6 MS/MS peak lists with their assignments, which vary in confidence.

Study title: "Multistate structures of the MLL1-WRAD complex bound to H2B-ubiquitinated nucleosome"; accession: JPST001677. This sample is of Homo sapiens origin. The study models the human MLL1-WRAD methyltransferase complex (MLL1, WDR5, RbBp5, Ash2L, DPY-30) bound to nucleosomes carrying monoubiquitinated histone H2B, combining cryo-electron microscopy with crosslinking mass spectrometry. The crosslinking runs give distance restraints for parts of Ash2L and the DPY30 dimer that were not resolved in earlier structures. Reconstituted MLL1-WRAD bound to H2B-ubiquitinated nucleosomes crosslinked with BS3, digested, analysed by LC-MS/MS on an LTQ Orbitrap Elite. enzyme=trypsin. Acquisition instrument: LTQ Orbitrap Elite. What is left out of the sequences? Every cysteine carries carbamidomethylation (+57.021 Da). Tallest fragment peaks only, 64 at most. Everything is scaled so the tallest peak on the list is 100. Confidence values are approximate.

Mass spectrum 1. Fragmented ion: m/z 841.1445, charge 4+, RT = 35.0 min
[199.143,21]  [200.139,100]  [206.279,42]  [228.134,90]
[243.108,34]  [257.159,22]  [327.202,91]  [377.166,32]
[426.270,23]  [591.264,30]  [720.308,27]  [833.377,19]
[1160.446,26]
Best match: NLVVVNQQESSDSGTSVSENRCHLEGGSDQK isolated at M+1, probability 50%
Explained peaks: 200.139 = a2+, 327.202 = b3+, 228.134 = b2+, 243.108 = internal-NQ, 591.264 = y6+, 720.308 = y7+, 426.270 = b4+, 257.159 = y2-H2O+, 199.143 = internal-VV

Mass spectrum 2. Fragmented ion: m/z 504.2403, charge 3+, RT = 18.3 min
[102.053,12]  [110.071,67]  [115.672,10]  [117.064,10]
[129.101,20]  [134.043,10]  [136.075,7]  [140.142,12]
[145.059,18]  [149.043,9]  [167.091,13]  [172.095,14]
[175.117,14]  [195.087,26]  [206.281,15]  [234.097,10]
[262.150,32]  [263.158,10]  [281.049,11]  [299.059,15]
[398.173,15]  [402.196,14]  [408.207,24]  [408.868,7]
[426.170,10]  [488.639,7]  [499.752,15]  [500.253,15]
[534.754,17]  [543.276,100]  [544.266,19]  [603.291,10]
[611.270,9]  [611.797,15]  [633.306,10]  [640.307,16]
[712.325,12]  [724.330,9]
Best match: SGSGHSSGLGHRESR, probability 99%
Explained peaks: 543.276 = y10++, 110.071 = immonium H, 262.150 = y2+, 195.087 = internal-GH, 145.059 = b2+, 534.754 = y10-NH3++, 640.307 = y12++, 500.253 = y9++ isotope, 499.752 = y9++, 611.797 = y11++, 398.173 = a5+, 175.117 = y1+, 167.091 = internal-GH-CO, 102.053 = immonium E, 712.325 = y14++, 426.170 = b5+, 603.291 = y11-NH3++, 117.064 = a2+, 724.330 = y6-NH3+

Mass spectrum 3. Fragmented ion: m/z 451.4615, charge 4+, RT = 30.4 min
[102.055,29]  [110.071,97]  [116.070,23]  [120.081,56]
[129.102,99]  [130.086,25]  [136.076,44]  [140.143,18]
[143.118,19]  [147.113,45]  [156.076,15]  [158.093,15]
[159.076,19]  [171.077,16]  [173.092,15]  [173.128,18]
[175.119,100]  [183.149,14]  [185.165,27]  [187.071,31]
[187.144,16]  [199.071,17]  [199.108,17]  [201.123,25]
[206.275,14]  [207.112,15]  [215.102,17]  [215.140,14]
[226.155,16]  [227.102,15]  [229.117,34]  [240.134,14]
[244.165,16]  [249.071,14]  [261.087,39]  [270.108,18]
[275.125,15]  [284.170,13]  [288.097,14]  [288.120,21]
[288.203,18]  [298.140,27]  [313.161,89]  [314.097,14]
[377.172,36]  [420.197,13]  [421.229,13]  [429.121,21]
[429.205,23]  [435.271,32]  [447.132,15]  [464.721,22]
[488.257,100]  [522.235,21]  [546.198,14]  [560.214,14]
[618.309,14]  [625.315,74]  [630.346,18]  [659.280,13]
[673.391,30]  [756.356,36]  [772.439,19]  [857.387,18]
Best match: IDDSEVVDATMHGNAAR isolated at M+2, probability 99%
Explained peaks: 488.257 = y5+, 175.119 = y1+, 110.071 = immonium H, 313.161 = y6++, 625.315 = y6+, 756.356 = y7+, 229.117 = b2+, 102.055 = immonium E, 201.123 = a2+, 429.205 = y8++, 464.721 = y9++, 288.120 = internal-DAT, 522.235 = y10++, 270.108 = internal-DAT-H2O, 158.093 = y1-NH3+, 447.132 = internal-DDSE, 560.214 = b5+, 420.197 = y8-H2O++, 659.280 = b6+

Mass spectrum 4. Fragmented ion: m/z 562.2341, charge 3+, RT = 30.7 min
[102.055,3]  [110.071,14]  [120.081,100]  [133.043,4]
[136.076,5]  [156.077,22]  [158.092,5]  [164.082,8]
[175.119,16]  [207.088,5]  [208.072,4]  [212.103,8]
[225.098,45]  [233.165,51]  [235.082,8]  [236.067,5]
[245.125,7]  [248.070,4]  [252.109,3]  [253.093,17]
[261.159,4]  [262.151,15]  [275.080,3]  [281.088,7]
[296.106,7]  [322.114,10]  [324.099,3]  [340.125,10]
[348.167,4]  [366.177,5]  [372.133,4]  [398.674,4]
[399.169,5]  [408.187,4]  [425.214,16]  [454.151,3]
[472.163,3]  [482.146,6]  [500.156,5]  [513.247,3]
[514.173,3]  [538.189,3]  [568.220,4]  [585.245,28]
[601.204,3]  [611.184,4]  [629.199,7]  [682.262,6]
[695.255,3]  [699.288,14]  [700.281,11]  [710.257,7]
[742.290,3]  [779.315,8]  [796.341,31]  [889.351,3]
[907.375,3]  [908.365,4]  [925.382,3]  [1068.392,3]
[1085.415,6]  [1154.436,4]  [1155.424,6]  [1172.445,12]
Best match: FIN[Deamidated]HSCEPNCYSR, probability 95%
Explained peaks: 120.081 = immonium F, 233.165 = a2+, 225.098 = internal-HS, 796.341 = y6+, 585.245 = y4+, 253.093 = internal-N[Deamidated]H, 425.214 = y3+, 175.119 = y1+, 262.151 = y2+, 110.071 = immonium H, 699.288 = y5+, 1172.445 = y9+, 322.114 = internal-N[Deamidated]HS-H2O, 340.125 = internal-N[Deamidated]HS, 779.315 = y6-NH3+, 212.103 = internal-PN, 296.106 = internal-CY-CO, 245.125 = y2-NH3+, 682.262 = y5-NH3+, 1155.424 = y9-NH3+, 1085.415 = y8+, 207.088 = internal-HS-H2O, 136.076 = immonium Y, 500.156 = internal-N[Deamidated]HSC, 158.092 = y1-NH3+, 366.177 = internal-IN[Deamidated]H, 261.159 = b2+, 372.133 = internal-PNC, 398.674 = y6++, 248.070 = internal-SC, 133.043 = immonium C(cam), 568.220 = y4-NH3+, 908.365 = y7-NH3+, 408.187 = y3-NH3+, 1154.436 = y9-H2O+, 925.382 = y7+, 513.247 = b4+, 102.055 = immonium E, 514.173 = internal-HSCE, 907.375 = y7-H2O+, 889.351 = b7+, 275.080 = internal-NC, 1068.392 = y8-NH3+, 324.099 = internal-CY

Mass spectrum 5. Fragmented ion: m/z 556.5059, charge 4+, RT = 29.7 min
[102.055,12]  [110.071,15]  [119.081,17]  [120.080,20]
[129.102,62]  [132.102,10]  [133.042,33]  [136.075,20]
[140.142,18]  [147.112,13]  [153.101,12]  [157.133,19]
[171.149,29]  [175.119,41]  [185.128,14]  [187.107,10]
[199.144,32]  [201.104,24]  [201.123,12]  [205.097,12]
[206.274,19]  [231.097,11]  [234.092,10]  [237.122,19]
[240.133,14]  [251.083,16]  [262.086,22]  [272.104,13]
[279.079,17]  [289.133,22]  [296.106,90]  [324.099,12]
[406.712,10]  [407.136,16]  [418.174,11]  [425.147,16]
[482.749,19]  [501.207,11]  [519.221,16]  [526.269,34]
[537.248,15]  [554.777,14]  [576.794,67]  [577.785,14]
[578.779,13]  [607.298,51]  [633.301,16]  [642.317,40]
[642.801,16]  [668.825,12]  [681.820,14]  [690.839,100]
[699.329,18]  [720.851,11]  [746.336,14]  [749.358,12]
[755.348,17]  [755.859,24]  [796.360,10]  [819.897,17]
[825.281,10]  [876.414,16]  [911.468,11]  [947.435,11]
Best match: CYTCKEPMTSASCRTITR isolated at M+1, probability 99%
Explained peaks: 690.839 = y12++, 296.106 = a2+, 576.794 = y10++, 175.119 = y1+, 642.317 = y11++, 526.269 = y9++, 133.042 = a1+, 136.075 = immonium Y, 482.749 = y8++, 755.348 = y13++, 519.221 = internal-TCKE, 425.147 = b3+, 407.136 = b3-H2O+, 633.301 = y11-H2O++, 324.099 = b2+, 102.055 = immonium E, 418.174 = internal-CKE, 825.281 = b6-NH3+

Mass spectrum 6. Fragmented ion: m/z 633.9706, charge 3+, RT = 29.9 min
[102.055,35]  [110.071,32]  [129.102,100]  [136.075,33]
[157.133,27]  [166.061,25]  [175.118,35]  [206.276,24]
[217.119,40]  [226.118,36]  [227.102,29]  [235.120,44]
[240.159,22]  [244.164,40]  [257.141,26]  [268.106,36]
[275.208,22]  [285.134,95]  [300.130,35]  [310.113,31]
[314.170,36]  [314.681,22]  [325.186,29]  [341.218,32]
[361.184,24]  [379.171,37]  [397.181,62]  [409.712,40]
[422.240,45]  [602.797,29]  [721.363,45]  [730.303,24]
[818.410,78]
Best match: FHKPEEANEPPLNPHGS, probability 90%
Explained peaks: 285.134 = b2+, 818.410 = y8+, 397.181 = y4+, 721.363 = y7+, 422.240 = internal-PPLN, 409.712 = y8++, 379.171 = y4-H2O+, 102.055 = immonium E, 300.130 = y3+, 110.071 = immonium H, 325.186 = internal-PLN, 257.141 = a2+, 361.184 = y7++